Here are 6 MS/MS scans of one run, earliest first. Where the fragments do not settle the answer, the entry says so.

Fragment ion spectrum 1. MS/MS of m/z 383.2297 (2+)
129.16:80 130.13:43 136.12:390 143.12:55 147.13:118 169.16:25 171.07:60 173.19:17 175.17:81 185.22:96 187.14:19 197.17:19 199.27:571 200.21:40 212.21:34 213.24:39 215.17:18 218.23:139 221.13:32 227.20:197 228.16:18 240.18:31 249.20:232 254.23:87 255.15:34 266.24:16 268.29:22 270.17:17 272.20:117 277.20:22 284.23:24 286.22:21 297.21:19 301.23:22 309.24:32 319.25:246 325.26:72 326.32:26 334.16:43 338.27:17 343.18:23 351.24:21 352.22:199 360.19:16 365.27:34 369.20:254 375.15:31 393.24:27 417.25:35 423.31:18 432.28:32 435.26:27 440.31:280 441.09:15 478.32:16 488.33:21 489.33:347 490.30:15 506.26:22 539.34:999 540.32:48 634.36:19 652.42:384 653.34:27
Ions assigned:
- y1 +K, 147.13
- y2 +A, 218.23
- y3 +T, 319.25
- y4 +I, 432.28
- y5 +G, 489.33
- y6 +Y, 652.42
- b2 +IY, 277.20
- b3 +G, 334.16
- y1-H2O, 129.16
- y3-H2O, 301.23
- a2, 249.20
- Y immonium, 136.12
- y5 isotope, 490.30
- y6 isotope, 653.34
Proposed peptides:
- IYGITAK (prob. 95%)
Modified residues: none; Monoisotopic mass: 764.4432 Da; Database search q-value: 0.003; Precursor neutral mass: 764.445 Da

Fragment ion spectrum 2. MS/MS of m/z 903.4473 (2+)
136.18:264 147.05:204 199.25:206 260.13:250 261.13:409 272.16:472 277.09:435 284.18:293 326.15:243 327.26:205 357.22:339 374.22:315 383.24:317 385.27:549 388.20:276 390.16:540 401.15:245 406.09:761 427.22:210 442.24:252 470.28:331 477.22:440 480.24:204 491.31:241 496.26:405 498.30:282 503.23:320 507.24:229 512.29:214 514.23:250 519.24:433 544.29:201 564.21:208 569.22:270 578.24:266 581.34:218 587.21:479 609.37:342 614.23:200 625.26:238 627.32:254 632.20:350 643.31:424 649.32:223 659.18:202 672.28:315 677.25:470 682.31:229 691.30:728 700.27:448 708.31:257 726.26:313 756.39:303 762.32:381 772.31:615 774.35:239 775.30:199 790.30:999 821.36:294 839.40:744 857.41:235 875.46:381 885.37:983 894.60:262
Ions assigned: none made
Proposed peptides: no peptide assigned
Precursor neutral mass: 1804.880 Da

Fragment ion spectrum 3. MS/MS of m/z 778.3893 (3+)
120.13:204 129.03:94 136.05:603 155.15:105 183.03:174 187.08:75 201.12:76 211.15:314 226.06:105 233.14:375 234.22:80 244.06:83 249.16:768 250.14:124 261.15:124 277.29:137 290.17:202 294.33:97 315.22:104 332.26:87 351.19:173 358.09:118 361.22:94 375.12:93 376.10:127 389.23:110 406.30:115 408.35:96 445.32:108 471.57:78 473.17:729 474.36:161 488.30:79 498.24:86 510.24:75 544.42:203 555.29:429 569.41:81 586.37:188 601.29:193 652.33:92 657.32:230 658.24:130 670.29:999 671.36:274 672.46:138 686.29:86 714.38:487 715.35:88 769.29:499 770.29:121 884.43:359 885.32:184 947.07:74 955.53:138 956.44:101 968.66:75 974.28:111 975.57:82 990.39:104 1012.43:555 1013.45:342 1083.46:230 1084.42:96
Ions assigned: none made
Proposed peptides: none found
Precursor neutral mass: 2332.146 Da

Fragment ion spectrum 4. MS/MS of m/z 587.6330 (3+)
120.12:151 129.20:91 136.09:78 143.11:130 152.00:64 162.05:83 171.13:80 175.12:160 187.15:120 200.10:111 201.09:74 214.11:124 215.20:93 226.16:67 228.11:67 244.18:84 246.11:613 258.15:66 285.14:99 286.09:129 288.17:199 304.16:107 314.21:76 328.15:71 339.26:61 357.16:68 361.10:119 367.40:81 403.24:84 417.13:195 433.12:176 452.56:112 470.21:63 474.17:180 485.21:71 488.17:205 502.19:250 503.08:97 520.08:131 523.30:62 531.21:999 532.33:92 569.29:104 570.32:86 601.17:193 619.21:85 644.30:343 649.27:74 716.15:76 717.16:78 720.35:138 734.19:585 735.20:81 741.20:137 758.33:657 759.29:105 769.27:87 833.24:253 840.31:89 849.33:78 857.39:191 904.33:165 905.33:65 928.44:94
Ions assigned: none made
Proposed peptides: unassigned
Precursor neutral mass: 1759.877 Da

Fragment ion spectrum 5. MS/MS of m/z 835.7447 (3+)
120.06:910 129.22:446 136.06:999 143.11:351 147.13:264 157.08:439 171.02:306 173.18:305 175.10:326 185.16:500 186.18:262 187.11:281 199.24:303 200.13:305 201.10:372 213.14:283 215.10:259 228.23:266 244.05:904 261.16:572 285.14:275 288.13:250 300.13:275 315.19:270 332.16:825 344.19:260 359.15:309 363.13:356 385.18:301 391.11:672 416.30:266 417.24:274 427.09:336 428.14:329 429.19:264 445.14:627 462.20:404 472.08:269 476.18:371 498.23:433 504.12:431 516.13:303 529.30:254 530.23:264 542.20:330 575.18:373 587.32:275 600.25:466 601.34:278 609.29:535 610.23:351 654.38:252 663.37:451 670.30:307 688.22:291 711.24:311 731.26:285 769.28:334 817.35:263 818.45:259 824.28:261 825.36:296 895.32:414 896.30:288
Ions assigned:
- y1 +R, 175.10
- b2 +VV, 199.24
- b15²⁺, 769.28
- a2, 171.02
- a5, 530.23
- F immonium, 120.06
Proposed peptides:
- VVM(+15.99)PDAPEHGARFGGDSQGRIHR (prob. 50%)
Precursor neutral mass: 2504.212 Da

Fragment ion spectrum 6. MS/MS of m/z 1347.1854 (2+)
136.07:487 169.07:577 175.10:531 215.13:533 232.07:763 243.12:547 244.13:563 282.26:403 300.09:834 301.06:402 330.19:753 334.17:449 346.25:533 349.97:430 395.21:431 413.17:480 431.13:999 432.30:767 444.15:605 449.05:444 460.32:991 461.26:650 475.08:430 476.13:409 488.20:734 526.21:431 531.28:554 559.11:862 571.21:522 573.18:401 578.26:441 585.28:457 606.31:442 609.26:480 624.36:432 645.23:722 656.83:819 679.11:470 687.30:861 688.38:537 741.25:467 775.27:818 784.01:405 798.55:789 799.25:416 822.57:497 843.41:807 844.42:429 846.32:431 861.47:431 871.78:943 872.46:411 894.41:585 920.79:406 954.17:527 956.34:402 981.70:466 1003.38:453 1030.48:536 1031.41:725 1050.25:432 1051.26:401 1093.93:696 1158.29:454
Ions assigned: none made
Proposed peptides: not identified
Precursor neutral mass: 2692.356 Da

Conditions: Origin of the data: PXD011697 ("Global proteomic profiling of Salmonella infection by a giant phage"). Species of origin: Salmonella phage SPN3US. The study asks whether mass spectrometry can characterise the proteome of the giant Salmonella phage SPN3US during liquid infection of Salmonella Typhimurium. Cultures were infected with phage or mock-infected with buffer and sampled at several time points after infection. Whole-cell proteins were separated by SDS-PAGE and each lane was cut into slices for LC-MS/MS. Recorded for this sample: material: cells; medium: M9CA medium with glucose. Proteolysis: trypsin. The instrument used was Orbitrap Fusion Lumos. Fragment tolerance: 0.5 m/z.